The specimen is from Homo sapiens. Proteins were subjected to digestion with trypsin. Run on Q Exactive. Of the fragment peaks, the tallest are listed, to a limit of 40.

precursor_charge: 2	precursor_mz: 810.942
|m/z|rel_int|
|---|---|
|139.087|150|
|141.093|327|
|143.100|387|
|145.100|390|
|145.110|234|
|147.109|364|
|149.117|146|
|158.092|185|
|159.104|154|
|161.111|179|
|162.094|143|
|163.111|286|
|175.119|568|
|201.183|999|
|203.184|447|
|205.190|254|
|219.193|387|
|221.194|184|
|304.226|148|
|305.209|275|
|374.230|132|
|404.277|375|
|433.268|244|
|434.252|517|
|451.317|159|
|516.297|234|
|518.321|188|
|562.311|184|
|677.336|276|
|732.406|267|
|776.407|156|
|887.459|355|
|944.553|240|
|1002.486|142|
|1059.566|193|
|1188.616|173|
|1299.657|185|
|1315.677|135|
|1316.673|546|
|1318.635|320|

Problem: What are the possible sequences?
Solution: [+304.2054]-QEDVIATANLSR
Confidence: 99%
Alternative assignments: none found

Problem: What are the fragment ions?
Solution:
| m/z | ion |
|---|---|
| 175.119 | y1+ |
| 677.336 | b3+ |
| 305.209 | whole tag |
| 732.406 | y7+ |
| 433.268 | b1+ |
| 944.553 | y9+ |
| 1059.566 | y10+ |
| 158.092 | y1-NH3+ |
| 562.311 | b2+ |
| 1188.616 | y11+ |
| 776.407 | b4+ |

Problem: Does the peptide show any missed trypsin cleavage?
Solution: Missed cleavages: none.